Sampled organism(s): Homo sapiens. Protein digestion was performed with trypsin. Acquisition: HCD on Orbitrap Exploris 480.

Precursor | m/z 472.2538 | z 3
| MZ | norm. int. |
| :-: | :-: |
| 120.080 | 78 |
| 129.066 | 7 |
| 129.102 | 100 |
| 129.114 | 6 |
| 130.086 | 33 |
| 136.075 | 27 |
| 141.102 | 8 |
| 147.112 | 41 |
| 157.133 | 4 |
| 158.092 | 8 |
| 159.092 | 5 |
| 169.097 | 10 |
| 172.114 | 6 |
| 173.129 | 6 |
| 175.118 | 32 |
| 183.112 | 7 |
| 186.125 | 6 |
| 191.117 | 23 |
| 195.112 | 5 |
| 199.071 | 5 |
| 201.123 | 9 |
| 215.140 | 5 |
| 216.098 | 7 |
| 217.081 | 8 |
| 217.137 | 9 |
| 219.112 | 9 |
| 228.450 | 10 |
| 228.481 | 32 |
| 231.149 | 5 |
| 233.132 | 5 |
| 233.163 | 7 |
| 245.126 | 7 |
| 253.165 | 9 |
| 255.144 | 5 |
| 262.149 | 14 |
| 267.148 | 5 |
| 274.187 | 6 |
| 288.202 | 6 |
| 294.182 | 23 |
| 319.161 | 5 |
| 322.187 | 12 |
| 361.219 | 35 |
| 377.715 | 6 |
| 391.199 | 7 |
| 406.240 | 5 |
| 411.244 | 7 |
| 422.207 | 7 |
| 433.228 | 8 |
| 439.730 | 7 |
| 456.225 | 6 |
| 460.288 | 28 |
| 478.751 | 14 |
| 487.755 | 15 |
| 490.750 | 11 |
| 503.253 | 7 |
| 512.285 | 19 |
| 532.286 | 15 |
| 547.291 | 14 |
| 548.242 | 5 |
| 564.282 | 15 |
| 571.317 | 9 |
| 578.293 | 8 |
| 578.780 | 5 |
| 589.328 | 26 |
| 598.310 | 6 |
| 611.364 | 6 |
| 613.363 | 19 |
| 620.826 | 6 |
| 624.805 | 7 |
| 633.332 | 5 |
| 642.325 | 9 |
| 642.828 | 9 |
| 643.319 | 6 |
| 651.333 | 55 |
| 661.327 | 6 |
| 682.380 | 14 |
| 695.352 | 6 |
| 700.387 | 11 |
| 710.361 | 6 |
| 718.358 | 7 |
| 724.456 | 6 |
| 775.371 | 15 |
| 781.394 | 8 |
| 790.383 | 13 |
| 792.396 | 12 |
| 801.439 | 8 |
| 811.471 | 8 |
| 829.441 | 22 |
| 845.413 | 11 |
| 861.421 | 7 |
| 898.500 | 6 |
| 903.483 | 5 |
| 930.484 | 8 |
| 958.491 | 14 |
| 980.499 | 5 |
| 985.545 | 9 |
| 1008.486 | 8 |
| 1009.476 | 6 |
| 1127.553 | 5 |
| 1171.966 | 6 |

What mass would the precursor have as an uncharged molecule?
A neutral mass of 1413.740 Da follows from (m/z − 1.00728) × 3.

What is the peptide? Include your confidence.
IFRDEGGKAFFK
Match probability: 0.99

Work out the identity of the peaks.
m/z 120.080: imm F
m/z 129.102: y1-H2O
m/z 129.114: imm R
m/z 130.086: y1-NH3
m/z 147.112: y1
m/z 233.163: a2
m/z 294.182: y2
m/z 377.715: y7 2+
m/z 433.228: y8-H2O 2+
m/z 478.751: b9-H2O 2+
m/z 487.755: b9 2+
m/z 512.285: y4
m/z 532.286: b4
m/z 548.242: internal FRDE
m/z 633.332: a5
m/z 642.325: y11-H2O 2+
m/z 642.828: y11-H2O 2+ 13C
m/z 643.319: b5-H2O
m/z 651.333: y11 2+
m/z 661.327: b5
m/z 775.371: b7

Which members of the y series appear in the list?
y1, y2, y4, y7 and y11.

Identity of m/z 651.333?
mz=651.333; ion=y11 2+; description=the last 11 residues (FRDEGGKAFFK), charge 2+

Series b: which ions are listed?
b4, b5, b7 and b9.